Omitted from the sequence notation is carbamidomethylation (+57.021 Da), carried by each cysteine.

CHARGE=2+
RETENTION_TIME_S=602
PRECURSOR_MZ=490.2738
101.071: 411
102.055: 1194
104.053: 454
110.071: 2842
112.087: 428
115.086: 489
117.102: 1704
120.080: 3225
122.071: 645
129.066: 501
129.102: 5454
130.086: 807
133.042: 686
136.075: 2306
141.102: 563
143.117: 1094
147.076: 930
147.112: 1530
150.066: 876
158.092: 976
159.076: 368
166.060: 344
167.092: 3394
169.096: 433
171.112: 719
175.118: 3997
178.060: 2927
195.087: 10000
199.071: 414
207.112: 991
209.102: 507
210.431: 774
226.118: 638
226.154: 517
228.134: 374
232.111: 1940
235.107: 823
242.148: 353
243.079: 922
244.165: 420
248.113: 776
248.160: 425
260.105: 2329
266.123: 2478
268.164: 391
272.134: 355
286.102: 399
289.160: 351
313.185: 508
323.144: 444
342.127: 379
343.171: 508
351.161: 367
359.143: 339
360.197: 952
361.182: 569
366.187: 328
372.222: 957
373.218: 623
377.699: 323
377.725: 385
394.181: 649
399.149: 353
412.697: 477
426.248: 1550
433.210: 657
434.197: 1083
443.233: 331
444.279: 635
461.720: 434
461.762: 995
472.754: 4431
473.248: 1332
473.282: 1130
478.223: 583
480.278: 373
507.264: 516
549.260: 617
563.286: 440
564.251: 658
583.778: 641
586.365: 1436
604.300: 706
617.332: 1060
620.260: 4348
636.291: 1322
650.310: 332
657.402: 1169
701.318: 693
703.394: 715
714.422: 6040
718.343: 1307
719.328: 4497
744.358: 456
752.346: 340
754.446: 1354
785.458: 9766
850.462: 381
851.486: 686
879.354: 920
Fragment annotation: 175.118 -> y1 +R, 289.160 -> y3 +GG, 360.197 -> y4 +A, 473.282 -> y5 +I, 586.365 -> y6 +I, 657.402 -> y7 +A, 714.422 -> y8 +G, 785.458 -> y9 +A, 461.762 -> y10(2+) +H, 195.087 -> b2 +GH, 266.123 -> b3 +A, 323.144 -> b4 +G, 394.181 -> b5 +A, 507.264 -> b6 +I, 158.092 -> y1-NH3, 272.134 -> y3-NH3, 343.171 -> y4-NH3, 248.113 -> b3-H2O, 167.092 -> a2, 366.187 -> a5, 242.148 -> int. GAI, 313.185 -> int. AGAI, 110.071 -> immonium H, 112.087 -> immonium R-NH3
Ranking:
- GHAGAIIAGGR: 99%
Theoretical neutral mass: 978.5359 Da | Matched intensity: 39% | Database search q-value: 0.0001 | Measured neutral mass: 978.533 Da | Residues the ladder does not order: none

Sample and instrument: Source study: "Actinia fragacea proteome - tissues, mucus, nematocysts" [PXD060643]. The specimen is from Actinia fragacea. Conditions of this sample: extract: SDT buffer protein extract, trypsin digest. The digesting enzyme was trypsin. Which instrument and fragmentation? Q Exactive HF and HCD.